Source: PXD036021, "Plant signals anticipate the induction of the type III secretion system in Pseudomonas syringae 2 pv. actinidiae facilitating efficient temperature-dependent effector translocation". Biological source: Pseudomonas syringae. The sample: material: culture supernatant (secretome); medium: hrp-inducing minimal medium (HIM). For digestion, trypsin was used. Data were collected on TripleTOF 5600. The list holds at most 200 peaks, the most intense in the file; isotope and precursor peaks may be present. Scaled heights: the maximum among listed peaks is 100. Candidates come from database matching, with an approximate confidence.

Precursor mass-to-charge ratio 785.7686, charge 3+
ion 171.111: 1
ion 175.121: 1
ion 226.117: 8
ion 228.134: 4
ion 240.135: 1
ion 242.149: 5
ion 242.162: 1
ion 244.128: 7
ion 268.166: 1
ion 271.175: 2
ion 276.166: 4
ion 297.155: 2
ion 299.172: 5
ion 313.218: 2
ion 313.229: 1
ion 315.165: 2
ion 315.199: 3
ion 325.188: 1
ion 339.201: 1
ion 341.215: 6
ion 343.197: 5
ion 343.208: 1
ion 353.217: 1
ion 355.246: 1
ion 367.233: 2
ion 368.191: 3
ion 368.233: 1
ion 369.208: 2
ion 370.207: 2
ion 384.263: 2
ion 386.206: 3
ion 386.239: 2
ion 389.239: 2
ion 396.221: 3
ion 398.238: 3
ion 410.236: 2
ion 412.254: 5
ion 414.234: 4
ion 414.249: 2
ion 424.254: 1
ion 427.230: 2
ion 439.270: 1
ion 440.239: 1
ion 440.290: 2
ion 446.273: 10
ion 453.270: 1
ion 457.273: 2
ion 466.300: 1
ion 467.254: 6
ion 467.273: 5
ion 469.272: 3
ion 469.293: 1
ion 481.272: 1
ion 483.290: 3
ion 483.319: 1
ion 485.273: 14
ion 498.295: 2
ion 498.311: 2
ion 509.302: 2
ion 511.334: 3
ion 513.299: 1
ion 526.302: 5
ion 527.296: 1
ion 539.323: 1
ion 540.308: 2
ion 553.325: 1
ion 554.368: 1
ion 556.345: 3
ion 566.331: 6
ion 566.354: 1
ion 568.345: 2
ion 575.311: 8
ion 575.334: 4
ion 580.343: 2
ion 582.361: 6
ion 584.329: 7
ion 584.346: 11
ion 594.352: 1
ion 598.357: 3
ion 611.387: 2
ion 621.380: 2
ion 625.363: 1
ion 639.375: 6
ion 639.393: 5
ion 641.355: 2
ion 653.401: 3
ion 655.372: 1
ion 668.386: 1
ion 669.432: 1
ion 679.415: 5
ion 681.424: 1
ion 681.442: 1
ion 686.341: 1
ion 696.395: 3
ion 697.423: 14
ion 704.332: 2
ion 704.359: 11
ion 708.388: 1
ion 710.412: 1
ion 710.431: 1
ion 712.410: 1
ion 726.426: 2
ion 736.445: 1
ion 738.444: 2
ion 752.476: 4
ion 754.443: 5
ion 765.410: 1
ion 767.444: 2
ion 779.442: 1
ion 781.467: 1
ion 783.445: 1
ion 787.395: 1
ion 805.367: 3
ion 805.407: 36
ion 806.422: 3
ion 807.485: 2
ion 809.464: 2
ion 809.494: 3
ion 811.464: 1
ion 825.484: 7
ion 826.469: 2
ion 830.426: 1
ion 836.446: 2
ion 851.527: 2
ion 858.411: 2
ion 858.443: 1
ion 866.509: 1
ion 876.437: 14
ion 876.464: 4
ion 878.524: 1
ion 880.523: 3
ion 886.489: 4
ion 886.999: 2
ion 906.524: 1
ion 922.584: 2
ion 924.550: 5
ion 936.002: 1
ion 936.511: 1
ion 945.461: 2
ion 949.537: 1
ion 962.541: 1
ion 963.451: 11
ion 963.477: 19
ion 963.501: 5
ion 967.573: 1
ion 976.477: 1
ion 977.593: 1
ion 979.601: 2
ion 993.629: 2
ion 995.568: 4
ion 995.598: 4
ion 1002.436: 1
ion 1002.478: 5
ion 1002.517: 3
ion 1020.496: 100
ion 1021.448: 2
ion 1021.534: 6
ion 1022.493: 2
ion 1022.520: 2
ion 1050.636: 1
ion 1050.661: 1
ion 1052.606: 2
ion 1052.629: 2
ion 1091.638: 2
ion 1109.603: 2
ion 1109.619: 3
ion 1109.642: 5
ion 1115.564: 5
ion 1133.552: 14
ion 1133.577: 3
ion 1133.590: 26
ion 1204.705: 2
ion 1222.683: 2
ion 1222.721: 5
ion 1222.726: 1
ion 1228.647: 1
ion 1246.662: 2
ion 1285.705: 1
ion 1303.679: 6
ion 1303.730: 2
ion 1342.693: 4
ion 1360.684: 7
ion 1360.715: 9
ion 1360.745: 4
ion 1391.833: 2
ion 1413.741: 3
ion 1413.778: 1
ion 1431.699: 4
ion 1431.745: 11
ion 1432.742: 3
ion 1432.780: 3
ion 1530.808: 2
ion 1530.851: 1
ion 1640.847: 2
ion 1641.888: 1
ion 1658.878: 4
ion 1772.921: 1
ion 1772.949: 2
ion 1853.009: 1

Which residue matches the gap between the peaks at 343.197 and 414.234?
The match is alanine (A): gap 71.037, residue mass 71.037.

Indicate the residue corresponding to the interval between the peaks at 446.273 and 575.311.
The gap comes to 129.038. The residue that fits is glutamate (E), residue mass 129.043.

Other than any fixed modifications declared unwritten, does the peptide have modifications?
No, none.

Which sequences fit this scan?
GSVVAAVIGAVAGGLLGSATEEGLTR (confidence 0.99)

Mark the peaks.
171.11: int VA | 175.12: y1 | 226.12: b3-18 | 228.13: int GAV | 242.15: int VAA | 244.13: b3 | 276.17: y2 | 299.17: int GAVA | 325.19: b4-18 | 343.20: b4 | 386.24: a5 | 396.22: b5-18 | 414.23: b5 | 446.27: y4 | 467.25: b6-18 | 485.27: b6 | 556.35: a7 | 566.33: b7-18 | 575.31: y5 | 584.35: b7 | 669.43: a8 | 679.42: b8-18 | 686.34: y6-18 | 697.42: b8 | 704.36: y6 | 736.45: b9-18 | 754.44: b9 | 787.40: y7-18 | 805.41: y7 | 807.49: b10-18 | 825.48: b10 | 858.44: y8-18 | 876.44: y8 | 886.49: y19^2+ | 906.52: b11-18 | 924.55: b11 | 936.00: y20^2+ | 936.51: y20^2+ isotope | 945.46: y9-18 | 962.54: y21-18^2+ | 963.48: y9 | 977.59: b12-18 | 995.60: b12 | 1002.48: y10-18 | 1020.50: y10 | 1052.61: b13 | 1091.64: b14-18 | 1109.64: b14 | 1115.56: y11-18 | 1133.58: y11 | 1204.71: b15-18 | 1222.72: b15 | 1228.65: y12-18 | 1246.66: y12 | 1303.68: y13 | 1342.69: y14-18 | 1360.72: y14 | 1413.74: y15-18 | 1431.75: y15 | 1432.74: y15 isotope | 1530.81: y16 | 1640.85: y18-18 | 1658.88: y18 | 1853.01: y20-18

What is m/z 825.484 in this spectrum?
It is b10 at m/z 825.484: the first 10 residues (GSVVAAVIGA), charge 1+.

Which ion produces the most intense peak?
The m/z 1020.496 peak is y10, meaning the last 10 residues (GSATEEGLTR), charge 1+.

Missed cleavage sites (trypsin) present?
Zero missed sites.